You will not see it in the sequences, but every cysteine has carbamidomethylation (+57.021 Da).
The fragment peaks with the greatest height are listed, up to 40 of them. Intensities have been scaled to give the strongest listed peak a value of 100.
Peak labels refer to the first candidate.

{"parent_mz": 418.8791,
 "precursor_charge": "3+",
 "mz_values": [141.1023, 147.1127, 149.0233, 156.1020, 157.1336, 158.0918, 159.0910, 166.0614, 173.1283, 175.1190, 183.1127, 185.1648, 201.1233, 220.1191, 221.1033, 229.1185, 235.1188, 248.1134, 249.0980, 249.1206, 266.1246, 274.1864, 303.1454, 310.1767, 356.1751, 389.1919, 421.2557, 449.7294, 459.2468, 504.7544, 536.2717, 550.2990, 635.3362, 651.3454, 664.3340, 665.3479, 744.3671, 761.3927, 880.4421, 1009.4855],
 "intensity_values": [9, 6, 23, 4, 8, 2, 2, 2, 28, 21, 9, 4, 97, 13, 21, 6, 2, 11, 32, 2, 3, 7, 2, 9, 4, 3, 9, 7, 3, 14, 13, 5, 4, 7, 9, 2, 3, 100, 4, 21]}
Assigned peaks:
y1-NH3 158.0918
y1 175.1190
a2 201.1233
b2 229.1185
int. HP 235.1188
int. QH 266.1246
y2 274.1864
y3 421.2557
y7++ 449.7294
y8-H2O++ 504.7544
y4 550.2990
y5 664.3340
y6-NH3 744.3671
y6 761.3927
y7-H2O 880.4421
y8-NH3 1009.4855
First choice: DLQHPNEFVR [high]
PTMs: none | Molecular formula: C55H83N17O17 | Theoretical neutral mass: 1253.6153 Da | Explained intensity: 58% | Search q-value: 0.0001 | Protein's organism: Caenorhabditis elegans | Stretches of unproven order: D1-L2

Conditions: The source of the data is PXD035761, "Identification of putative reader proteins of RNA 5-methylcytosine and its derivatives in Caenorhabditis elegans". In terms of species, the sample is from Caenorhabditis elegans. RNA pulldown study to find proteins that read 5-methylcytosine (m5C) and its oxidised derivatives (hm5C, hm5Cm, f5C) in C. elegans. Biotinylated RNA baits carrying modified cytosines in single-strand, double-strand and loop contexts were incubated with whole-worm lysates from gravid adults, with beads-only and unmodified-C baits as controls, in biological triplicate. The sample: material: whole worm lysate, RNA bait pulldown; time: gravid adult; medium: NGM plates with E. coli HB101. For digestion, trypsin was used. Run on Q Exactive. Fragments with a clear isotope pattern were recalculated as singly charged ions.